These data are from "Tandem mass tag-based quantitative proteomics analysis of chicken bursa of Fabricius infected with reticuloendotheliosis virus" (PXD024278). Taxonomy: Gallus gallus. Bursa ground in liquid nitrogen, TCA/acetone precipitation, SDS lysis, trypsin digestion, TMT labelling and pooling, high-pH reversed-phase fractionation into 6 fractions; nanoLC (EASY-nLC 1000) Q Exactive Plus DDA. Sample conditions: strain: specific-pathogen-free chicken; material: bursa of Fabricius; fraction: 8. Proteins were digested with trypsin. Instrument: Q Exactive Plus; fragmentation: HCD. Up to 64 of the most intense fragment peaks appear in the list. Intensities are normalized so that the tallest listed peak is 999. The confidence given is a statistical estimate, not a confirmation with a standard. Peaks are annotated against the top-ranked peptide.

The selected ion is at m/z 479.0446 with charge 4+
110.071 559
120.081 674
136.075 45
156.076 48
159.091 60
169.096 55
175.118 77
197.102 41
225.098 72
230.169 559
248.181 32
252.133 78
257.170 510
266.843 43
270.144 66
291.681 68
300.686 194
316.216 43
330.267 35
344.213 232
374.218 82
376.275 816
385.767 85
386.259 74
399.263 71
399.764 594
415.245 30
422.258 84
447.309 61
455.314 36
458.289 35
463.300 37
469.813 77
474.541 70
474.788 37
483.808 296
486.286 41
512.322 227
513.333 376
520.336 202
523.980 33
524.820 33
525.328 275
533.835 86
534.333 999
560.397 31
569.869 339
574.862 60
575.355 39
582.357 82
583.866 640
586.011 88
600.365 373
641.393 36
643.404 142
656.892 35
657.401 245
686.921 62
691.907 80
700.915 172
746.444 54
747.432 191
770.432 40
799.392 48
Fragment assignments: 376.275 [y1+], 513.333 [y2+], 257.170 [y2++], 600.365 [y3+], 300.686 [y3++], 747.432 [y4+], 374.218 [y4++], 344.213 [b1+], 399.764 [b3++], 483.808 [b5++], 534.333 [b6++], 583.866 [b7++], 657.401 [b8++], 700.915 [b9++], 582.357 [y3-H2O+], 291.681 [y3-H2O++], 415.245 [y5-NH3++], 525.328 [b6-H2O++], 574.862 [b7-H2O++], 575.355 [b7-NH3++], 691.907 [b9-H2O++], 316.216 [a1+], 474.541 [precursor-H2O++++], 474.788 [precursor-NH3++++], 169.096 [int. PA], 197.102 [int. SH-CO], 225.098 [int. SH], 252.133 [int. PAT-H2O], 270.144 [int. PAT], 455.314 [int. PK[+229.1629]], 110.071 [immonium H], 120.081 [immonium F], 230.169 [tag ion]
First choice: [+229.1629]-NPK[+229.1629]PATVFSHK[+229.1629]
Est. probability: 99%
Molecular formula: C80[13C]12H148N19[15N]3O21
Calculated mass: 1912.1503 Da
Matched intensity: 79%